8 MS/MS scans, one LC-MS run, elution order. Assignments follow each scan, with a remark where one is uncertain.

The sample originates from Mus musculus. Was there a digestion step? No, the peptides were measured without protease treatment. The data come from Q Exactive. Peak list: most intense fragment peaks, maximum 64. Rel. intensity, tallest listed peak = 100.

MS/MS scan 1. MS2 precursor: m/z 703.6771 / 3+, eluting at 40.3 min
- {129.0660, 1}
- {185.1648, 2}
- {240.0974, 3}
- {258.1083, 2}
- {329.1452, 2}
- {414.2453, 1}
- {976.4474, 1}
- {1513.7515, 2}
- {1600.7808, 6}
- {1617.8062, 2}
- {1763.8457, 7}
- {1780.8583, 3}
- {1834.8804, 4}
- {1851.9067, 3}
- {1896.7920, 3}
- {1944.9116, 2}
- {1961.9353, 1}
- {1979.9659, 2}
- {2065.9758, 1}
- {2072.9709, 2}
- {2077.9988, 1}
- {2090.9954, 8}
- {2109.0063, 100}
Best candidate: (+42.01)-SQAYSSSQRVSSYRRTFG, 60% / anything else, 40%
Peaks accounted for: y14 = 1617.8062 | y15 = 1780.8583 | y16 = 1851.9067 | y17 = 1979.9659 | b2 = 258.1083 | b3 = 329.1452 | y13-NH3 = 1513.7515 | y14-NH3 = 1600.7808 | y15-NH3 = 1763.8457 | y16-NH3 = 1834.8804 | b2-H2O = 240.0974 | parent = 2109.0063

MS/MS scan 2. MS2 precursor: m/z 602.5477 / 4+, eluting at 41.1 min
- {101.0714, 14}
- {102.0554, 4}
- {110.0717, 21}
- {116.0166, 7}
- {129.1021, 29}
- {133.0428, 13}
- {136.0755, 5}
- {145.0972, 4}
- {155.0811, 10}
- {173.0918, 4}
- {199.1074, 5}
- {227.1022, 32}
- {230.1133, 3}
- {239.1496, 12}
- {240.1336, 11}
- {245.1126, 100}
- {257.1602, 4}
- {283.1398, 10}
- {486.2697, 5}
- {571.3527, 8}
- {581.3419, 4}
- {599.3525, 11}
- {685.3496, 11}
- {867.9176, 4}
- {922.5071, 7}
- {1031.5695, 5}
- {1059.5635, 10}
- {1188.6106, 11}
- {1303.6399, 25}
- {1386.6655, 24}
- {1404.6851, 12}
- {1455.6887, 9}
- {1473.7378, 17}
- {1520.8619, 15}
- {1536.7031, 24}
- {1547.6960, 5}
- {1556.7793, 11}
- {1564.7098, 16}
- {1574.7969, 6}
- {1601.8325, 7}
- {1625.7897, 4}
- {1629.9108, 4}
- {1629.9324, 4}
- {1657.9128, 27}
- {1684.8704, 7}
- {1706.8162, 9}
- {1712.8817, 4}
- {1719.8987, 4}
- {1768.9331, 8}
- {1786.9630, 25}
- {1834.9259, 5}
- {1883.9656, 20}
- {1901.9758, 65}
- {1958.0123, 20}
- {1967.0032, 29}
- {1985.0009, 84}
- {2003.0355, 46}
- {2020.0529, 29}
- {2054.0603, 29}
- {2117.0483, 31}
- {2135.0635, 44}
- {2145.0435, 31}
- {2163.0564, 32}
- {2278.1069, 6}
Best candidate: ATQKGIPAGNLRELAHEDTC(+57.02)PE, 90%
Modifications: carbamidomethylation on C20
Formula: C100H163N31O36S
Cleavages seen: 9 of 21
Peaks accounted for: y2 = 245.1126 | b2 = 173.0918 | b5 = 486.2697 | b6 = 599.3525 | b15 = 1520.8619 | b16 = 1657.9128 | b17 = 1786.9630 | b18 = 1901.9758 | b19 = 2003.0355 | b20 = 2163.0564 | y2-H2O = 227.1022 | b2-H2O = 155.0811 | b3-H2O = 283.1398 | b6-H2O = 581.3419 | b17-H2O = 1768.9331 | b18-H2O = 1883.9656 | b19-H2O = 1985.0009 | b20-H2O = 2145.0435 | a2 = 145.0972 | a6 = 571.3527 | a16 = 1629.9108 | a20 = 2135.0635 | internal TQ = 230.1133 | internal QK = 257.1602 | immonium Q = 101.0714 | immonium E = 102.0554 | immonium H = 110.0717 | immonium C(cam) = 133.0428

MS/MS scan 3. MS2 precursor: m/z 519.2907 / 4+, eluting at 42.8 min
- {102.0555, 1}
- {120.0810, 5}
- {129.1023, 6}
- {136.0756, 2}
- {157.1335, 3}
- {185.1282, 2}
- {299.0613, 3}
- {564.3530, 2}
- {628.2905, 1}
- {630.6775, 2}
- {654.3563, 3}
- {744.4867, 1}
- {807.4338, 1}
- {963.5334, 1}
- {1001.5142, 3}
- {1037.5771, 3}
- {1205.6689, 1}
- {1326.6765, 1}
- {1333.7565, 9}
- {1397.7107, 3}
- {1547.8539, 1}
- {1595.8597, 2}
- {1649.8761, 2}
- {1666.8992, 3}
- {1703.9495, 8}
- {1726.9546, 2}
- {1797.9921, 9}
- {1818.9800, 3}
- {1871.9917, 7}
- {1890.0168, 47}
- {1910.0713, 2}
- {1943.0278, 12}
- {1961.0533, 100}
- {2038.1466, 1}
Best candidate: IAADRVDKIERGGELRIY, 99%
Modifications: none
Formula: C90H152N28O28
Cleavages seen: 10 of 17
Peaks accounted for: y4 = 564.3530 | y7 = 807.4338 | y8 = 963.5334 | y10 = 1205.6689 | y11 = 1333.7565 | y13 = 1547.8539 | y14 = 1703.9495 | y15 = 1818.9800 | y16 = 1890.0168 | y16+++ = 630.6775 | y17 = 1961.0533 | y17+++ = 654.3563 | b2 = 185.1282 | y16-H2O = 1871.9917 | y17-H2O = 1943.0278 | a2 = 157.1335 | parent++ = 1037.5771 | immonium E = 102.0555 | immonium Y = 136.0756

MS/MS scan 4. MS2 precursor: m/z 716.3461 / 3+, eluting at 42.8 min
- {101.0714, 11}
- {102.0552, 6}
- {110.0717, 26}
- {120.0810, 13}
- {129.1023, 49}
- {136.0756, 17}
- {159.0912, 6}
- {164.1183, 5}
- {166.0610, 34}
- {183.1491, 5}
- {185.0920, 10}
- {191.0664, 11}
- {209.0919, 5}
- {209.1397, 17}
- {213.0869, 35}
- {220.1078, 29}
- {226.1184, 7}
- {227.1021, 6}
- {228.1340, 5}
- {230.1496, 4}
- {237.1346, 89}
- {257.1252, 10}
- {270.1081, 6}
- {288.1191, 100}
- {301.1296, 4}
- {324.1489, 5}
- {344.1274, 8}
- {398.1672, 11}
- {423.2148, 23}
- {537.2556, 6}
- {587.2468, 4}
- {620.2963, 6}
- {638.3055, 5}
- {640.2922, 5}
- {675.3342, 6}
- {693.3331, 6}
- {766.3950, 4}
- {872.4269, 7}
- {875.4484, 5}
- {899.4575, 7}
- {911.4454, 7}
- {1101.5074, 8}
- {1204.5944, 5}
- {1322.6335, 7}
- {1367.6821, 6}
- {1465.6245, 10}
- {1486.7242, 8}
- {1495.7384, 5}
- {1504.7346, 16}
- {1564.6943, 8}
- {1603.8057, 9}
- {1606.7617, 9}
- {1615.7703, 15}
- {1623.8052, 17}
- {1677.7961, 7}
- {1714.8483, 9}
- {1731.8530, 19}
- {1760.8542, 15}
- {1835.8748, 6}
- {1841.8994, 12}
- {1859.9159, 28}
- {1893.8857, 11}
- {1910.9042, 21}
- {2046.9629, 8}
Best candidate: VHWNTKYGDFGKAVQQPDG, 99%
Modifications: none
Formula: C97H139N27O29
Cleavages seen: 12 of 18
Peaks accounted for: y2 = 191.0664 | y3 = 288.1191 | y9 = 899.4575 | y17 = 1910.9042 | b2 = 237.1346 | b3 = 423.2148 | b4 = 537.2556 | b5 = 638.3055 | b6 = 766.3950 | b9 = 1101.5074 | b13 = 1504.7346 | b14 = 1603.8057 | b15 = 1731.8530 | b16 = 1859.9159 | y3-H2O = 270.1081 | y4-H2O = 398.1672 | y17-NH3 = 1893.8857 | b5-H2O = 620.2963 | b7-H2O = 911.4454 | b13-H2O = 1486.7242 | b15-NH3 = 1714.8483 | b16-H2O = 1841.8994 | a2 = 209.1397 | internal PD-CO = 185.0920 | internal PD = 213.0869 | internal QP = 226.1184 | internal VQ = 228.1340 | internal TK = 230.1496 | internal QQ = 257.1252 | internal WN = 301.1296 | immonium Q = 101.0714 | immonium H = 110.0717 | immonium F = 120.0810 | immonium Y = 136.0756 | immonium W = 159.0912

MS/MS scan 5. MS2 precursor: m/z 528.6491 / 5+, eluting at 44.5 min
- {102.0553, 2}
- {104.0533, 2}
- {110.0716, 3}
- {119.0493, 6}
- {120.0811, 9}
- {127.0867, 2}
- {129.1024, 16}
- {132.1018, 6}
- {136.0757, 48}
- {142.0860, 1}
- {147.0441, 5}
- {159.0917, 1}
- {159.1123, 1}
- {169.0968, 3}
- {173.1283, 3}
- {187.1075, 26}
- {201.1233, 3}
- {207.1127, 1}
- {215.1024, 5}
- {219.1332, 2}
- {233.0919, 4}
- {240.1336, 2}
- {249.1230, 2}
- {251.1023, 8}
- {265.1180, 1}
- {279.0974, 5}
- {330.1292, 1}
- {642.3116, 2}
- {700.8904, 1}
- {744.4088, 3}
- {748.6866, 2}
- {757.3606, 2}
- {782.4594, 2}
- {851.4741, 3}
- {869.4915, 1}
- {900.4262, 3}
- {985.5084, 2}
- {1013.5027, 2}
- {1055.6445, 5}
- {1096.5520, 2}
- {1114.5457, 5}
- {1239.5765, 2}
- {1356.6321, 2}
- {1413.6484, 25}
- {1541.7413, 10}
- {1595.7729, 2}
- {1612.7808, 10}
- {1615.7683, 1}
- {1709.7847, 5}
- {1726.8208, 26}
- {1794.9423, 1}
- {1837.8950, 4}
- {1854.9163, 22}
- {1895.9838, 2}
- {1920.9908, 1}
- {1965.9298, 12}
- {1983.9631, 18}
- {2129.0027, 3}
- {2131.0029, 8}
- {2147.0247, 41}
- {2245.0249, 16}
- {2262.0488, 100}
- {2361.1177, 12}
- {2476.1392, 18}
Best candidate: YDVDYEKNAKGSNYWRNRVMM, 99%
Modifications: none
Formula: C115H171N33O35S2
Cleavages seen: 11 of 20
Peaks accounted for: y10 = 1356.6321 | y11 = 1413.6484 | y12 = 1541.7413 | y13 = 1612.7808 | y14 = 1726.8208 | y15 = 1854.9163 | y16 = 1983.9631 | y17 = 2147.0247 | y18 = 2262.0488 | y19 = 2361.1177 | y20 = 2476.1392 | b2 = 279.0974 | y14-NH3 = 1709.7847 | y15-NH3 = 1837.8950 | y17-H2O = 2129.0027 | y18-NH3 = 2245.0249 | a2 = 251.1023 | internal DV-CO = 187.1075 | internal DV = 215.1024 | internal DVD = 330.1292 | immonium E = 102.0553 | immonium M = 104.0533 | immonium Y = 136.0757 | immonium W = 159.0917

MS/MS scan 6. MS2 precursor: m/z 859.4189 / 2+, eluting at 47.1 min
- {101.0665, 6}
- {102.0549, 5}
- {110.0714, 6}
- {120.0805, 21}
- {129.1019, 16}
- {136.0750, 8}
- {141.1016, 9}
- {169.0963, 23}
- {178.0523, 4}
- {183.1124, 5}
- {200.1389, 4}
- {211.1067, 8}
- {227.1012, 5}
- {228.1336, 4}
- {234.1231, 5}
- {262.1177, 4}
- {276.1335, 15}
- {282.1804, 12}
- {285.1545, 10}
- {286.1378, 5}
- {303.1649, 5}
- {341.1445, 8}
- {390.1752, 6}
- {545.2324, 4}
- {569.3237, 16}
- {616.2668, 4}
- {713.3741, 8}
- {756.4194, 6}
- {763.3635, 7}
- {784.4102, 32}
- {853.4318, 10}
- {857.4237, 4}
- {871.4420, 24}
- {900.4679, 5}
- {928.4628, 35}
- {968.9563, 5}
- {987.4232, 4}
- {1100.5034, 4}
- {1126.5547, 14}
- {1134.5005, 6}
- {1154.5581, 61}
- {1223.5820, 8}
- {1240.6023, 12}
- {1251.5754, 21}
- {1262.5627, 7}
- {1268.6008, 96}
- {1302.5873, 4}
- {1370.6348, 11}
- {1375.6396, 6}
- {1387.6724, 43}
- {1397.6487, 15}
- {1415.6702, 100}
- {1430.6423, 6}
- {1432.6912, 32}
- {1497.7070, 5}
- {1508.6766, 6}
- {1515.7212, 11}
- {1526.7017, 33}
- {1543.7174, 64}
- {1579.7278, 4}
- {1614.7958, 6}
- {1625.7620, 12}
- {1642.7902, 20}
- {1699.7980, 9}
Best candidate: PAIMRSGASGPENFQVG, 99%
Modifications: none
Formula: C73H116N22O24S
Cleavages seen: 12 of 16
Peaks accounted for: y3 = 303.1649 | b2 = 169.0963 | b3 = 282.1804 | b5 = 569.3237 | b7 = 713.3741 | b8 = 784.4102 | b9 = 871.4420 | b10 = 928.4628 | b12 = 1154.5581 | b13 = 1268.6008 | b14 = 1415.6702 | b15 = 1543.7174 | b16 = 1642.7902 | y3-H2O = 285.1545 | y3-NH3 = 286.1378 | b9-H2O = 853.4318 | b13-NH3 = 1251.5754 | b14-H2O = 1397.6487 | b15-NH3 = 1526.7017 | b15-H2O++ = 763.3635 | b16-NH3 = 1625.7620 | a2 = 141.1016 | a8 = 756.4194 | a10 = 900.4679 | a13 = 1240.6023 | a14 = 1387.6724 | a16 = 1614.7958 | internal QV-CO = 200.1389 | internal PE = 227.1012 | internal QV = 228.1336 | internal NF-CO = 234.1231 | internal NF = 262.1177 | internal FQ = 276.1335 | internal PEN = 341.1445 | internal NFQ = 390.1752 | internal PENFQ = 616.2668 | immonium E = 102.0549 | immonium F = 120.0805

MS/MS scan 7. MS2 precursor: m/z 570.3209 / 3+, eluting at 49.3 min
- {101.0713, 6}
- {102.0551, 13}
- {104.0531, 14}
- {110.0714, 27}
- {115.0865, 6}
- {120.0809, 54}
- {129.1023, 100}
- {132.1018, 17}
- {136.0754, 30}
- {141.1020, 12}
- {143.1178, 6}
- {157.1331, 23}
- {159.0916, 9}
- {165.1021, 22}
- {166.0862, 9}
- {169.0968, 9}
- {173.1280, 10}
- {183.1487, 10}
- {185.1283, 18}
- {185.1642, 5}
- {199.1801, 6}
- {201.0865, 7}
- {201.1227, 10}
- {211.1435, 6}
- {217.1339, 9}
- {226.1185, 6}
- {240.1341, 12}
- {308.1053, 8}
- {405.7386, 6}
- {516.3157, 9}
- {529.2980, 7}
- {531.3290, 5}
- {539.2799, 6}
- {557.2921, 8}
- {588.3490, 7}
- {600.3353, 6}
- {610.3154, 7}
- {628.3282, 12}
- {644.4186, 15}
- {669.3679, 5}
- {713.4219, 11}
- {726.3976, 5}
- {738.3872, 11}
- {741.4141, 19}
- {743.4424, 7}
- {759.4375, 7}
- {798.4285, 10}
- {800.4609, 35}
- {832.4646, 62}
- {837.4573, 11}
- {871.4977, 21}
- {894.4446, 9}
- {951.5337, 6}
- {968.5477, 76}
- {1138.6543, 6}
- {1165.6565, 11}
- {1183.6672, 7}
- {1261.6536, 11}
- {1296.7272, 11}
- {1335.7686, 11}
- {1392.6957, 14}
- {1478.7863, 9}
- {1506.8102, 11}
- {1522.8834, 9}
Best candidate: LAEEKGIPAGNIREVL, 90%
Modifications: none
Formula: C75H129N21O24
Cleavages seen: 10 of 15
Peaks accounted for: y1 = 132.1018 | y4 = 516.3157 | y6 = 743.4424 | y7 = 800.4609 | y8 = 871.4977 | y9 = 968.5477 | y11 = 1138.6543 | b2 = 185.1283 | b6 = 628.3282 | b7 = 741.4141 | b14 = 1478.7863 | y9-NH3 = 951.5337 | y14-H2O = 1506.8102 | b6-H2O = 610.3154 | a2 = 157.1331 | a6 = 600.3353 | a7 = 713.4219 | internal PAG = 226.1185 | immonium E = 102.0551

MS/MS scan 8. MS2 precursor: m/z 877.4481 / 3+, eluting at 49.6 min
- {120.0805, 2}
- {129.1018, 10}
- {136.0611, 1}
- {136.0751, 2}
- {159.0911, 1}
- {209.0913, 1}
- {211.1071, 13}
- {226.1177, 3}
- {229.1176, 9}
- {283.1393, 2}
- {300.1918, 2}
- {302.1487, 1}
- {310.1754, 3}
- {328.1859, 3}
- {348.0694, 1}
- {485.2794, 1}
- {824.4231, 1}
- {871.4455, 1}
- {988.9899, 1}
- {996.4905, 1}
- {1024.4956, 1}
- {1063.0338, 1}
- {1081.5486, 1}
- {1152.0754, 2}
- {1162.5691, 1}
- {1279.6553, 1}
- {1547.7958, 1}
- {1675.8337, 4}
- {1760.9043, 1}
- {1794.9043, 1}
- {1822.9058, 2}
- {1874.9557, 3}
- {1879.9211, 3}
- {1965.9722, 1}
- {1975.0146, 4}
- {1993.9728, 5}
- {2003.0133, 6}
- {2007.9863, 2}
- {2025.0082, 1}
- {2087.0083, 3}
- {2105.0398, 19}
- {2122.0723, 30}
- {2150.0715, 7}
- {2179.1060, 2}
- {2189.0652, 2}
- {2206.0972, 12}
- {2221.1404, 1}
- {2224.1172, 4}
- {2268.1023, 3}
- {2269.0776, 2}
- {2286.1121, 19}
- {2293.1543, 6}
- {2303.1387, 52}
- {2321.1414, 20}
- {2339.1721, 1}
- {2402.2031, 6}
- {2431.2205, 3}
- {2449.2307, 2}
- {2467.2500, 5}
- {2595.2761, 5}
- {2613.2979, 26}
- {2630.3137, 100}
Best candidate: (+42.01)-SVVPPNRSQTGWPRGVNQFGNKY, 90%
Modifications: acetylation on the N-terminus
Formula: C117H176N36O34
Cleavages seen: 10 of 22
Peaks accounted for: y2 = 310.1754 | y11 = 1279.6553 | y19 = 2206.0972 | y20 = 2303.1387 | y20++ = 1152.0754 | y21 = 2402.2031 | b2 = 229.1176 | b3 = 328.1859 | b16 = 1760.9043 | b17 = 1874.9557 | b18 = 2003.0133 | b19 = 2150.0715 | b21 = 2321.1414 | b22 = 2449.2307 | y17-H2O++ = 988.9899 | y20-NH3 = 2286.1121 | b2-H2O = 211.1071 | b22-H2O = 2431.2205 | a3 = 300.1918 | a18 = 1975.0146 | a21 = 2293.1543 | parent-H2O+++ = 871.4455 | parent = 2630.3137 | immonium F = 120.0805 | immonium Y = 136.0751 | immonium W = 159.0911